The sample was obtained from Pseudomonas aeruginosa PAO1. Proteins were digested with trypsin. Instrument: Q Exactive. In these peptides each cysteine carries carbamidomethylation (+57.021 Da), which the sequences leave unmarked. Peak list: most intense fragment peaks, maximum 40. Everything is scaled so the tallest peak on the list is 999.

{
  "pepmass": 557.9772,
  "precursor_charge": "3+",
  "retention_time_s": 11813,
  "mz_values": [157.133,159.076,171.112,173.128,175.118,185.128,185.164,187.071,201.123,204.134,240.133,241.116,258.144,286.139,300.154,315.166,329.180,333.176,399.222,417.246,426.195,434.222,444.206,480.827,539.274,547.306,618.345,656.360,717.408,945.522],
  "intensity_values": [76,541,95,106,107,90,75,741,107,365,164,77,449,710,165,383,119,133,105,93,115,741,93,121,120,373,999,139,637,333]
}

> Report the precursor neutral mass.
Neutral mass: 1670.910 Da; formula: (m/z − 1.00728) × 3.

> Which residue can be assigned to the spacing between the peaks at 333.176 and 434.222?
The residue matching the gap of 101.046 is threonine (T), residue mass 101.048.

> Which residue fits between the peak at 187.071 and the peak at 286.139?
That is a gap of 99.068, so it matches valine (V) (residue mass 99.068).

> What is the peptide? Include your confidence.
DAVIGSLADIVAITEGK
Conf.: 0.99

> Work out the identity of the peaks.
y2 (204.134), y3 (333.176), y4 (434.222), y5 (547.306), y6 (618.345), y7 (717.408), y9 (945.522), b2 (187.071), b3 (286.139), b4 (399.222), b7 (656.360), y3-H2O (315.166), a2 (159.076), a3 (258.144), int(LA-CO) (157.133), int(AV) (171.112), int(SL-CO) (173.128), int(LA) (185.128), int(SL) (201.123), int(LAD) (300.154), int(GSLA) (329.180)

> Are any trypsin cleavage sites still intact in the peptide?
None.